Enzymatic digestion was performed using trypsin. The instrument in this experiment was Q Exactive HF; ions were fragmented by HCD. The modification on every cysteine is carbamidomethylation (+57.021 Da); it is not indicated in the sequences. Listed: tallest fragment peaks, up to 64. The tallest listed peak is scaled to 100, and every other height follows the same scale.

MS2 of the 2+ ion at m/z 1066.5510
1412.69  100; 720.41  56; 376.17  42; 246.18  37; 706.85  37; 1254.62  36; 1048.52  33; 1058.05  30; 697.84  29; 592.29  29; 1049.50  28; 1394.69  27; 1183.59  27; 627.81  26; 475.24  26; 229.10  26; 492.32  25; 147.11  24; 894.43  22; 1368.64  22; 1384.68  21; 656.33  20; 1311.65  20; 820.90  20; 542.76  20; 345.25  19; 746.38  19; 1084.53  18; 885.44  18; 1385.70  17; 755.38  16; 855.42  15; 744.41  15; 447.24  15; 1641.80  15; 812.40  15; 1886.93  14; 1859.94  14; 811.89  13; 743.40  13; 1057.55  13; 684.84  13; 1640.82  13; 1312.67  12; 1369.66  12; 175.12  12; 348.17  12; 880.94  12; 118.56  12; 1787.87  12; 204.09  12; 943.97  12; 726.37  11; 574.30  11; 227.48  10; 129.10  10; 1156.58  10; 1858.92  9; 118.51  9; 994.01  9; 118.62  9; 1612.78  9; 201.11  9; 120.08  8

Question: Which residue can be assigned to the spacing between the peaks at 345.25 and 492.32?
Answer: The gap amounts to 147.07; the matching residue is phenylalanine (F) at residue mass 147.07.

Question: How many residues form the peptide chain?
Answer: The peptide has 19 residues.

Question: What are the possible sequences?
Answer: RGHVFEETQVAGTPMFVVK
P(correct): 99%

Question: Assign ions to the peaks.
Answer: 120.08 is immonium F | 129.10 is y1-H2O | 147.11 is y1 | 201.11 is internal PM-CO | 229.10 is internal PM | 246.18 is y2 | 345.25 is y3 | 376.17 is internal PMF | 475.24 is internal PMFV | 492.32 is y4 | 542.76 is b9(2+) | 574.30 is internal PMFVV | 592.29 is b10(2+) | 627.81 is b11(2+) | 656.33 is b12(2+) | 697.84 is b13-H2O(2+) | 706.85 is b13(2+) | 720.41 is y6 | 726.37 is b6 | 746.38 is b14-H2O(2+) | 755.38 is b14(2+) | 811.89 is b15-H2O(2+) | 812.40 is b15-H2O(2+) iso1 | 820.90 is b15(2+) | 885.44 is b16-H2O(2+) | 894.43 is b16(2+) | 943.97 is b17(2+) | 1057.55 is precursor-H2O(2+) | 1058.05 is precursor-NH3(2+) | 1084.53 is b9 | 1183.59 is b10 | 1254.62 is b11 | 1311.65 is b12 | 1394.69 is b13-H2O | 1412.69 is b13 | 1787.87 is b16 | 1858.92 is a17 | 1859.94 is a17 iso1 | 1886.93 is b17